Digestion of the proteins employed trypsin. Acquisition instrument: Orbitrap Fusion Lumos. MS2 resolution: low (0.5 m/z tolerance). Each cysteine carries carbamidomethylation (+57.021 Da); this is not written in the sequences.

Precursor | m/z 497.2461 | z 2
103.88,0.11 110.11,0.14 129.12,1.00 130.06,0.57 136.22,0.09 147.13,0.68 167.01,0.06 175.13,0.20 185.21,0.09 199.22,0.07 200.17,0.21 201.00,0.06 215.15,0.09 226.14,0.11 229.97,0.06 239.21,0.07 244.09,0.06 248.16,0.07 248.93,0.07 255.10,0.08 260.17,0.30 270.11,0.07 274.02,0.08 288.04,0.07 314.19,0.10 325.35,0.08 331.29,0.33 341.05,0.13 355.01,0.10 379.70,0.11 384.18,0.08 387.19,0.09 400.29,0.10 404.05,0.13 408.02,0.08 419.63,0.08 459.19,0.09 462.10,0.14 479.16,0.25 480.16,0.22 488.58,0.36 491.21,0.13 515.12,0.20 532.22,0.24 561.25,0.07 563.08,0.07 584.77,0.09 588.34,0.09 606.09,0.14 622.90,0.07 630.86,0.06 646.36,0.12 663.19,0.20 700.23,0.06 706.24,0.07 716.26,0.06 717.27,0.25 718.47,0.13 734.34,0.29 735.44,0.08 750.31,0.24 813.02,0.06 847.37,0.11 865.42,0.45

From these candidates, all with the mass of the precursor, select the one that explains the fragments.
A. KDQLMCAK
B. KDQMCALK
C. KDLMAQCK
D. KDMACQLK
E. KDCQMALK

The answer is KDCQMALK, option E.

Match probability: 0.99
Fragment assignments: y1-H2O (129.12); y1 (147.13); b2-H2O (226.14); b2 (244.09); y2 (260.17); y3-NH3 (314.19); y3 (331.29); b3-NH3 (387.19); b3 (404.05); precursor-H2O^2+ (488.58); b4-NH3 (515.12); b4 (532.22); b5 (663.19); a6 (706.24); b6-H2O (716.26); b6-NH3 (717.27); b6-NH3 iso1 (718.47); b6 (734.34); b6 iso1 (735.44); y6 (750.31); b7 (847.37); y7 (865.42)